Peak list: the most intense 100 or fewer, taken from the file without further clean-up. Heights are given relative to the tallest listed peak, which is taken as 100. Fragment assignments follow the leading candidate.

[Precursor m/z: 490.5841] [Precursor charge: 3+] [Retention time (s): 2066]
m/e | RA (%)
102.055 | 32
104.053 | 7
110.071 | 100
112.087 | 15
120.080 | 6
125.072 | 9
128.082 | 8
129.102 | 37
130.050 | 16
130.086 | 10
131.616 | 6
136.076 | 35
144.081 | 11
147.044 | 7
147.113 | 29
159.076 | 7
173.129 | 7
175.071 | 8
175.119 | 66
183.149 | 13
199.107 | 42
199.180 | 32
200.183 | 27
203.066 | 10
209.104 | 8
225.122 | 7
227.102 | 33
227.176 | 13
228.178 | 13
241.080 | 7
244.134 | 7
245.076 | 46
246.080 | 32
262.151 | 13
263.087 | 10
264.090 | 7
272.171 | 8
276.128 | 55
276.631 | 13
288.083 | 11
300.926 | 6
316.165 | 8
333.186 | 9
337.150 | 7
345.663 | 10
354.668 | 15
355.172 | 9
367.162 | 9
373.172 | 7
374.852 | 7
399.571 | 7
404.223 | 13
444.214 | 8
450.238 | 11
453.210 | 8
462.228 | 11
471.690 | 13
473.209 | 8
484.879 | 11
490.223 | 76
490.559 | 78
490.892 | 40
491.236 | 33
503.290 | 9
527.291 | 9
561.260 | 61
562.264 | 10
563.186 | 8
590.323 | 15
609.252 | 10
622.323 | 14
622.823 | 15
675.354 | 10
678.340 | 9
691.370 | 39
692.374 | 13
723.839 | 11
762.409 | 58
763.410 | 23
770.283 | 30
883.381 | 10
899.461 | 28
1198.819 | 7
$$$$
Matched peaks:
102.055: immonium E
110.071: immonium H
112.087: immonium R-NH3
175.119: y1
199.107: a2
227.102: b2
262.151: y2
316.165: y3-NH3
333.186: y3
345.663: b7-H2O^2
354.668: b7^2
355.172: b7^2 isotope
367.162: b4-H2O
404.223: y4
450.238: y9^2
503.290: y5
590.323: y6
622.323: y13^2
622.823: y13^2 isotope
678.340: y14-NH3^2
691.370: y7
692.374: y7 isotope
762.409: y8
763.410: y8 isotope
899.461: y9
Possible sequences: {"PETGSVHATSVAASR": 0.99}
Modifications: none; Calculated monoisotopic mass: 1468.7270 Da; Explained intensity: 38%; Bond coverage: 10 of 14; From protein: Tetratricopeptide repeat protein 7B (TTC7B, Q86TV6); Protein positions: 653-667; Stretches of unproven order: P1-E2, T3-V6

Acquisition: Organism(s): Homo sapiens. Frag. method: HCD.